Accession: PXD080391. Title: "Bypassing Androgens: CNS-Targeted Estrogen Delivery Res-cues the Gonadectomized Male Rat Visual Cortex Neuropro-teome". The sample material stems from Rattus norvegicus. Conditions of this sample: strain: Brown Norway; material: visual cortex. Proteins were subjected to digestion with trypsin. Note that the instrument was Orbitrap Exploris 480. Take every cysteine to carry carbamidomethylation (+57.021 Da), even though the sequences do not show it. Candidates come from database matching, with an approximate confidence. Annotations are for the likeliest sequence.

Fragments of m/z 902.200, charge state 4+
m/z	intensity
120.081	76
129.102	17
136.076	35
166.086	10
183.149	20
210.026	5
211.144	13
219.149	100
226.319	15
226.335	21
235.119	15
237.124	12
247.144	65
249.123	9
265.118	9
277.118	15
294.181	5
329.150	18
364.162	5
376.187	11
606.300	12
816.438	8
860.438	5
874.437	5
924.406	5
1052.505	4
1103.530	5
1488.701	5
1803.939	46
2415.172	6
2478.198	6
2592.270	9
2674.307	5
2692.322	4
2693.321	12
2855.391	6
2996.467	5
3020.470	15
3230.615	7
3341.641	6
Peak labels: 166.086 [y_1], 329.150 [y_2], 924.406 [y_7], 1052.505 [y_8], 2415.172 [y_20], 3020.470 [y_25], 3230.615 [y_27], 247.144 [b_2], 376.187 [b_3], 3341.641 [y_28-H2O], 219.149 [a_2], 183.149 [internal PL-CO], 211.144 [internal PL], 235.119 [internal PH], 237.124 [internal TY-CO], 249.123 [internal FE-CO], 265.118 [internal TY], 277.118 [internal FE], 364.162 [internal PHE], 606.300 [internal PHENK], 120.081 [imm F], 136.076 [imm Y]
Proposed sequence: VFEPLPHENKPLTLSSYQTDKEKHDELTYF 90%
Chemical formula: C165H245N39O52
Calculated monoisotopic mass: 3604.7726 Da
Explained intensity: 72%
Backbone bonds with an ion: 8 of 29
Source protein: Cystatin-B (Cstb, P01041)
Position in protein: 69-98
Taxon: Rattus norvegicus
Precursor neutral mass: 3604.771 Da
Order not fixed by the main ion series: V1-F2, P4-L5, P6-K10, P11-E22, H24-T28